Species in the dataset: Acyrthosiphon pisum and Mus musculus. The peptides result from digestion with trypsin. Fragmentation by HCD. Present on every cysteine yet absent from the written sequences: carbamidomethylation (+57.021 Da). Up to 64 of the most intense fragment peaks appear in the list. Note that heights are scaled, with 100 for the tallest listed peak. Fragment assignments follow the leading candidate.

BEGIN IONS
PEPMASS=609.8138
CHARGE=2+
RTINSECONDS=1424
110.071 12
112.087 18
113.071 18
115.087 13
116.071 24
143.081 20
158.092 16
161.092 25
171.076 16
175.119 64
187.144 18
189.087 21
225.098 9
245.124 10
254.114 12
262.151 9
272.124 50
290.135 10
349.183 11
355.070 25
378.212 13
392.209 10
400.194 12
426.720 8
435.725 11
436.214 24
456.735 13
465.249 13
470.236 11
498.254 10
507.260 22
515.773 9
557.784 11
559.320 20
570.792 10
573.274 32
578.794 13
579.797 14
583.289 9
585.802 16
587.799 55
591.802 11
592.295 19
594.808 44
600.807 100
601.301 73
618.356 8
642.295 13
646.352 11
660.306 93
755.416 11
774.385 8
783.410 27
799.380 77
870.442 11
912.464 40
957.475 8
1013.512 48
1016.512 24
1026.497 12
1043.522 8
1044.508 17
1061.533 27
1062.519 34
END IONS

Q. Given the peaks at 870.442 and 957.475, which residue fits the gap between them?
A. Delta = 87.033; match: serine (S) (residue mass 87.032).

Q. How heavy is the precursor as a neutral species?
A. (m/z − 1.00728) × 2 = 1217.613 Da.

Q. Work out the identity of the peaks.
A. 175.119 is y1; 262.151 is y2; 349.183 is y3; 436.214 is y4; 573.274 is y5; 660.306 is y6; 465.249 is y8++; 515.773 is y9++; 189.087 is b2; 290.135 is b3; 559.320 is b5; 646.352 is b6; 783.410 is b7; 392.209 is b7++; 870.442 is b8; 435.725 is b8++; 957.475 is b9; 1044.508 is b10; 158.092 is y1-NH3; 245.124 is y2-NH3; 642.295 is y6-H2O; 799.380 is y7-NH3; 400.194 is y7-NH3++; 912.464 is y8-NH3; 456.735 is y8-NH3++; 1013.512 is y9-NH3; 507.260 is y9-NH3++; 557.784 is y10-NH3++; 171.076 is b2-H2O; 272.124 is b3-H2O; 426.720 is b8-H2O++; 470.236 is b9-H2O++; 1026.497 is b10-H2O; 161.092 is a2; 618.356 is a6; 755.416 is a7; 1016.512 is a10; 600.807 is precursor-H2O++; 601.301 is precursor-NH3++; 225.098 is internal SH; 110.071 is imm(H); 112.087 is imm(R-NH3)

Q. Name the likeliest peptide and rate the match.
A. {"STTIRSHSSSR": "99%"}

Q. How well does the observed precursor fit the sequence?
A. theoretical_mz=609.8129; error=+1.5 ppm.

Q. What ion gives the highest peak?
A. The m/z 600.807 peak is precursor-H2O++, meaning the whole peptide after loss of water.